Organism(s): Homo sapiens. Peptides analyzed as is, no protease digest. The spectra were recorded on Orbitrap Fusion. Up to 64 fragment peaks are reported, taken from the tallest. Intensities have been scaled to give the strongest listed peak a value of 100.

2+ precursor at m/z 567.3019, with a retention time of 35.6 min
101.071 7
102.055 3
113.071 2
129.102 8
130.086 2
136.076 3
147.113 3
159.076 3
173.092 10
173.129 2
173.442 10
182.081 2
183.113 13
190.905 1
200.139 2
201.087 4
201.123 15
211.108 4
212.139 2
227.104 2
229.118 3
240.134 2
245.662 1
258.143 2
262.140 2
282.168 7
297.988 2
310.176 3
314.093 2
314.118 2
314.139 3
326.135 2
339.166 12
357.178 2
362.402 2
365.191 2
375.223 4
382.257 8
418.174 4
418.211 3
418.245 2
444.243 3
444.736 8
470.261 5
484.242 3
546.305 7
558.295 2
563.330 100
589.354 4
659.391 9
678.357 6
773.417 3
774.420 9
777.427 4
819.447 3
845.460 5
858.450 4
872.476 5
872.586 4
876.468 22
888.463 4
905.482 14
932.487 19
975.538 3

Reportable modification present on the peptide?
Modifications to report: none.

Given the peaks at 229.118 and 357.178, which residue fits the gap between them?
Difference 128.060, in line with glutamine (Q) (residue mass 128.059).

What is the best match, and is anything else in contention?
EVQVDPRKY
Posterior probability: 99%

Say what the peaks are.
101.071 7 imm. Q
102.055 3 a1
113.071 2 n/a
129.102 8 n/a
130.086 2 n/a
136.076 3 imm. Y
147.113 3 n/a
159.076 3 n/a
173.092 10 n/a
173.129 2 n/a
173.442 10 n/a
182.081 2 y1
183.113 13 n/a
190.905 1 n/a
200.139 2 n/a
201.087 4 n/a
201.123 15 a2
211.108 4 b2-H2O
212.139 2 n/a
227.104 2 n/a
229.118 3 b2
240.134 2 n/a
245.662 1 n/a
258.143 2 n/a
262.140 2 n/a
282.168 7 y4++
297.988 2 n/a
310.176 3 y2
314.093 2 n/a
314.118 2 n/a
314.139 3 n/a
326.135 2 n/a
339.166 12 b3-H2O
357.178 2 b3
362.402 2 n/a
365.191 2 n/a
375.223 4 n/a
382.257 8 internal PRK
418.174 4 n/a
418.211 3 n/a
418.245 2 n/a
444.243 3 y7-H2O++
444.736 8 y7-NH3++
470.261 5 n/a
484.242 3 n/a
546.305 7 y4-NH3
558.295 2 precursor-H2O++
563.330 100 y4
589.354 4 n/a
659.391 9 n/a
678.357 6 y5
773.417 3 n/a
774.420 9 n/a
777.427 4 y6
819.447 3 n/a
845.460 5 n/a
858.450 4 n/a
872.476 5 n/a
872.586 4 n/a
876.468 22 n/a
888.463 4 y7-NH3
905.482 14 y7
932.487 19 n/a
975.538 3 n/a

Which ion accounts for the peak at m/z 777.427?
Ion: y6. m/z: 777.427. Corresponds to the last 6 residues (VDPRKY), charge 1+.

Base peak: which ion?
The ion y4 accounts for m/z 563.330: the last 4 residues (PRKY), charge 1+.

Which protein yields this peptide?
Mitogen-activated protein kinase 6 (MAPK6, Q16659), residues 393 to 401.

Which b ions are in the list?
b2 and b3.